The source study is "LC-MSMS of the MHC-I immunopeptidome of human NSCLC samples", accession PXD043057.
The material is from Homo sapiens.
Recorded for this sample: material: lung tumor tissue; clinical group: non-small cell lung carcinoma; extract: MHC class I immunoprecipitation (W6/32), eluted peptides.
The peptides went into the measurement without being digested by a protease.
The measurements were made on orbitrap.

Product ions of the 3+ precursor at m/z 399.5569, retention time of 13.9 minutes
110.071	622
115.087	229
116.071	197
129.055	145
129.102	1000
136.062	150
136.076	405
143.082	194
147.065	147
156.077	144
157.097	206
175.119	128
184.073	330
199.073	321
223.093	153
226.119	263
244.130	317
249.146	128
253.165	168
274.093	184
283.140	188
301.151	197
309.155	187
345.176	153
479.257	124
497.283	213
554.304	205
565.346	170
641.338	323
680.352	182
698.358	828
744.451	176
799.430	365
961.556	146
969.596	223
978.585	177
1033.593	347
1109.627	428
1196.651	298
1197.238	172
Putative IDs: {"SMRKEKRVY": 0.90}
Monoisotopic mass: 1195.6496 Da; Bonds covered: 3 of 8; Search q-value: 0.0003; Measured neutral mass: 1195.649 Da
Peaks accounted for:
136.076: imm Y
565.346: y4
961.556: y7-NH3
978.585: y7
1109.627: y8
1196.651: precursor